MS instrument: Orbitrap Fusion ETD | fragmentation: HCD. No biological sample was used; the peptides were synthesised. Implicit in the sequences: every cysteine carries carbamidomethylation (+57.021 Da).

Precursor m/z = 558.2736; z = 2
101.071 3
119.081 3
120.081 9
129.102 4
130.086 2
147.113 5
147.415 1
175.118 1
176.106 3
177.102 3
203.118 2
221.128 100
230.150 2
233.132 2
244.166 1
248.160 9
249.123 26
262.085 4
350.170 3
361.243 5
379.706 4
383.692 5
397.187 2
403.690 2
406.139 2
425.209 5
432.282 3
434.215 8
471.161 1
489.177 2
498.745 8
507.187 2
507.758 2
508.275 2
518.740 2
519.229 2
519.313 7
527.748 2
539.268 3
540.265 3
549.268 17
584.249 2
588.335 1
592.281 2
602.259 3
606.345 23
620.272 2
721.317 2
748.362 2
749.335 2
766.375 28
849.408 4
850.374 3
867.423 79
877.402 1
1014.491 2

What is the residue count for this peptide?
10 residues in total.

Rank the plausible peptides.
TFTCSSALTK (prob. 0.99)

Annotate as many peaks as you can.
y1	147.113
y2	248.160
y3	361.243
y4	432.282
y5	519.313
y6	606.345
y7	766.375
y7(2+)	383.692
y8	867.423
y8(2+)	434.215
y9	1014.491
b2	249.123
b3	350.170
y1-H2O	129.102
y1-NH3	130.086
y2-H2O	230.150
y6-H2O	588.335
y7-H2O	748.362
y8-H2O	849.408
y8-H2O(2+)	425.209
y9-H2O(2+)	498.745
b8-H2O	850.374
a2	221.128
parent-H2O(2+)	549.268
internal TC	262.085
internal CSSA	406.139
imm F	120.081

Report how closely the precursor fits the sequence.
The calculated value is m/z 558.2737, and the resulting error is -0.2 ppm.

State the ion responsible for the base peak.
The annotation at m/z 221.128 is a2, which stands for the first 2 residues (TF), charge 1+, minus CO.